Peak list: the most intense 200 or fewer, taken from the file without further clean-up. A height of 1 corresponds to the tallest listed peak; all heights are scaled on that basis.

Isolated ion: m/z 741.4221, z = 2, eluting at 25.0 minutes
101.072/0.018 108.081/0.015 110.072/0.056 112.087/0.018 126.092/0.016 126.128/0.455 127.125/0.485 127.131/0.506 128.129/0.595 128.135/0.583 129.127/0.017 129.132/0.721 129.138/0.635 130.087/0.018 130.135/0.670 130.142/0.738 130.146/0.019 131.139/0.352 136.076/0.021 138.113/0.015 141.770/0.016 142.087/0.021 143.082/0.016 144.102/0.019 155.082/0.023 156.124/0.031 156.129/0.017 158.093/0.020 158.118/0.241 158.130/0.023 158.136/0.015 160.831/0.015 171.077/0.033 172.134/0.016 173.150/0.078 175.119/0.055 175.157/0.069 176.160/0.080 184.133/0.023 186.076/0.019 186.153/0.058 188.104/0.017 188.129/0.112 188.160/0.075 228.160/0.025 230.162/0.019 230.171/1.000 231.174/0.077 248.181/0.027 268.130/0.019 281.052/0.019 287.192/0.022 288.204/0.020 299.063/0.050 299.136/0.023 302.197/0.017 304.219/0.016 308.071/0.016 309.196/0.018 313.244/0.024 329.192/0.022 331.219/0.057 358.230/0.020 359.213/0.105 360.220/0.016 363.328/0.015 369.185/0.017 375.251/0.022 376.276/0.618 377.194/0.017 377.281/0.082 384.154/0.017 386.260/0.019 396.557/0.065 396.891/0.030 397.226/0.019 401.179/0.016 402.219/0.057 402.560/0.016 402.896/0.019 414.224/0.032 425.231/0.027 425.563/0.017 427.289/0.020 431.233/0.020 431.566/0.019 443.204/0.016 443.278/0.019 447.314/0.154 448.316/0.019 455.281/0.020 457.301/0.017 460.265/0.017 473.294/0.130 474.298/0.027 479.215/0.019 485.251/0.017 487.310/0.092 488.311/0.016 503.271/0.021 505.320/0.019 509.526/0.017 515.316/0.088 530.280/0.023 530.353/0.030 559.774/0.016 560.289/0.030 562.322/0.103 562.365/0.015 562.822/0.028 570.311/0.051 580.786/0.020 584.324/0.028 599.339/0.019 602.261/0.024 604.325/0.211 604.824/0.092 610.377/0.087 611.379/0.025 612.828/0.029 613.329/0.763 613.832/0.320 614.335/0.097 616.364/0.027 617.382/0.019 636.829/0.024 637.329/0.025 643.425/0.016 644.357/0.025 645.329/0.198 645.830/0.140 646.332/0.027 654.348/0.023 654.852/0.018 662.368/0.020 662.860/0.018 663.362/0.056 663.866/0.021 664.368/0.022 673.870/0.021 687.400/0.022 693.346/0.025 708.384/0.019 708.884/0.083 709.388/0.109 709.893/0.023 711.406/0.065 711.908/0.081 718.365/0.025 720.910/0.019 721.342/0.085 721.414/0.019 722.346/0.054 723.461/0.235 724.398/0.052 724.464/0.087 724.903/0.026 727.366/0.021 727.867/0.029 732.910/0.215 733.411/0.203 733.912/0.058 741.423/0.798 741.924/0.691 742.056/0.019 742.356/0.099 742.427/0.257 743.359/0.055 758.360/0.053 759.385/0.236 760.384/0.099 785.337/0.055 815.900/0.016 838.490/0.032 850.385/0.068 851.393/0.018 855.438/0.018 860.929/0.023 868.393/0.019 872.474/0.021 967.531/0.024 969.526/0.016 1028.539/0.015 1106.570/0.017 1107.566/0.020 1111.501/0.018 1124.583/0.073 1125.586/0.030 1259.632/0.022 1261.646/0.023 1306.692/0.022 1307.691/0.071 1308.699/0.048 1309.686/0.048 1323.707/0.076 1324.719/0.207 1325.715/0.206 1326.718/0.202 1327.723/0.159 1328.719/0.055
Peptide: [TMT6plex]-EREDLYAK[TMT6plex]
Assignment confidence: 99%
Mods: a TMT 6/10/11-plex tag on the N-terminus and a TMT 6/10/11-plex tag on K8; Formula: C60[13C]8H110N14[15N]2O20; Intensity explained: 61%; Bonds covered: 7 of 7; Protein: Early endosome antigen 1 (Eea1, Q8BL66); Position in protein: 545-552; Protein's organism: Mus musculus; Order not fixed by the main ion series: none
Peaks accounted for:
ion	m/z
Imm-R-NH3	112.09
tag reporter	126.13
tag reporter	127.13
tag reporter	127.13
tag reporter	128.13
tag reporter	128.14
tag reporter	129.13
tag reporter	129.13
tag reporter	129.14
tag reporter	130.14
tag reporter	130.14
tag reporter	130.15
tag reporter	131.14
Imm-Y	136.08
whole tag	230.17
whole tag 13C	231.17
a(1)	331.22
b(1)	359.21
b(1) 13C	360.22
y(1)	376.28
y(1) 13C	377.28
internal RED	401.18
y(2)	447.31
y(2) 13C	448.32
b(2)	515.32
y(7)(2+)	562.32
y(7)(2+) 13C	562.82
y(3)	610.38
y(3) 13C	611.38
a(3)	616.36
b(3)	644.36
y(4)	723.46
y(4) 13C	724.46
p-NH3(2+)	732.91
p-NH3(2+) 13C	733.41
p-NH3(2+) 13C2	733.91
p(2+)	741.42
p(2+) 13C	741.92
p(2+) 13C2	742.43
b(4)	759.39
b(4) 13C	760.38
y(5)	838.49
b(5)-NH3	855.44
b(5)	872.47
y(6)	967.53
b(7)	1106.57
b(7) 13C	1107.57

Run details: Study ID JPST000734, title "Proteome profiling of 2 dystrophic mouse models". The biological source of the sample is Mus musculus. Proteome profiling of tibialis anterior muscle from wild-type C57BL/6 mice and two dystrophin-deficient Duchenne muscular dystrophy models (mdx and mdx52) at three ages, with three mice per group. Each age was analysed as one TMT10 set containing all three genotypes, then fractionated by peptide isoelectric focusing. The sample: strain: C57BL/6 background; material: tibialis anterior muscle; health: mixed: healthy and Duchenne muscular dystrophy models; time: 16 weeks of age; multiplexed genotypes: wild type, mdx, mdx52 (3 mice each); fraction: IEF fraction 57. Enzyme: trypsin. Fragmentation: HCD; instrument: Q Exactive.